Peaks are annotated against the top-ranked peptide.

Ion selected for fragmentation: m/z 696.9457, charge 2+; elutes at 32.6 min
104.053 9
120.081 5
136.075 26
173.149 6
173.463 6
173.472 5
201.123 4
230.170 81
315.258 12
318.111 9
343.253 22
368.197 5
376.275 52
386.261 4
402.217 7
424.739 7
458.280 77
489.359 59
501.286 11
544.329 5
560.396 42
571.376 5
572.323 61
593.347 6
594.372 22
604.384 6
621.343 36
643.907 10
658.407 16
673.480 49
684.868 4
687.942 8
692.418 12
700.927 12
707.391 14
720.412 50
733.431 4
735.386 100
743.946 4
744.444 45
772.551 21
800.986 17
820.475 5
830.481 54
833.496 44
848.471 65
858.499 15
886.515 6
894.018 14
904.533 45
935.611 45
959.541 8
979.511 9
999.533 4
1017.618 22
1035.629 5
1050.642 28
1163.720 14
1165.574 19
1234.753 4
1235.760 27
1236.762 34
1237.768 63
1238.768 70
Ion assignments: 376.275: y1, 489.359: y2, 560.396: y3, 673.480: y4, 772.551: y5, 935.611: y6, 1050.642: y7, 343.253: b1, 458.280: b2, 621.343: b3, 720.412: b4, 833.496: b5, 904.533: b6, 1017.618: b7, 886.515: b6-H2O, 315.258: a1, 593.347: a3, 692.418: a4, 687.942: precursor-H2O 2+, 136.075: imm. Y, 230.170: whole tag
Proposed peptide: (tmt)-LDYVLALK(tmt) (very high, 99%)
Modifications: a TMT 6/10/11-plex tag on the N-terminus and a TMT 6/10/11-plex tag on K8; Molecular formula: C61[13C]8H115N11[15N]2O16; Precursor mass error: -1.8 ppm; Backbone bonds with an ion: 7 of 7; Source protein: 40S ribosomal protein s9-like protein (CTHT_0011770, G0S0Z4); Residues: 91-98; Measured neutral mass: 1391.877 Da; Residues the ladder does not order: none

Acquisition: Organism(s): Thermochaetoides thermophila. Sample details: strain: CGMCC 3.17990; material: mycelium; medium: CCM medium; time: 3 days growth; temperature: 30, 50 and 55 °C mixed in one TMT set; fraction: 4. The proteins underwent trypsin digestion. Acquisition: HCD on Q Exactive Plus.